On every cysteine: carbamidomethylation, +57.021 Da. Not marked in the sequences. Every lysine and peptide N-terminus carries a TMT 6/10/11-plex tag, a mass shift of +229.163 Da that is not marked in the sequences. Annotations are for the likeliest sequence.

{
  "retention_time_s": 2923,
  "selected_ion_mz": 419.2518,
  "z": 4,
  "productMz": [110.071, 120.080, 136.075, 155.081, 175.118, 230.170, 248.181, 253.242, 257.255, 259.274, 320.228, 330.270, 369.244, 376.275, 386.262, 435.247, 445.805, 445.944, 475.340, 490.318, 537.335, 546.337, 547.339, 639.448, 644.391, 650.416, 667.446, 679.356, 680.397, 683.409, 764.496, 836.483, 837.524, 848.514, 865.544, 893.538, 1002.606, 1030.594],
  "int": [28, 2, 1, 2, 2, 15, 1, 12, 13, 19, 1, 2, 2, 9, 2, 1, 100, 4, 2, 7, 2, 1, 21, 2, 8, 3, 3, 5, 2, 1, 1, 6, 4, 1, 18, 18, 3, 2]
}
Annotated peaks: 376.275 -> y1, 490.318 -> y2, 547.339 -> y3, 644.391 -> y4, 667.446 -> b4, 764.496 -> b5, 893.538 -> b6, 1030.594 -> b7, 537.335 -> b3-17, 650.416 -> b4-17, 639.448 -> a4, 865.544 -> a6, 1002.606 -> a7, 110.071 -> H immonium, 230.170 -> cleaved tag
Candidate: RPALPEHPGNK (99%)
Calculated monoisotopic mass: 1672.9779 Da
Mass error: +0.1 ppm
From protein: Serrate RNA effector molecule homolog (MGAL_10B021945, A0A8B6DIC8)
Residues: 771-781
Organism: Mytilus galloprovincialis
Observed mass: 1672.978 Da

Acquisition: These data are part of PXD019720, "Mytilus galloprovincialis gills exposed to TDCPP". Source species: Mytilus galloprovincialis. Recorded for this sample: run type: fraction series; material: gills; mixed conditions: control, solvent control (acetone) and TDCPP 10 µg/L at 7 and 28 days; extract: high pH reversed-phase peptide fraction; fraction: fraction 6. Proteins were subjected to digestion with trypsin. Mass spectrometer: LTQ Orbitrap Elite.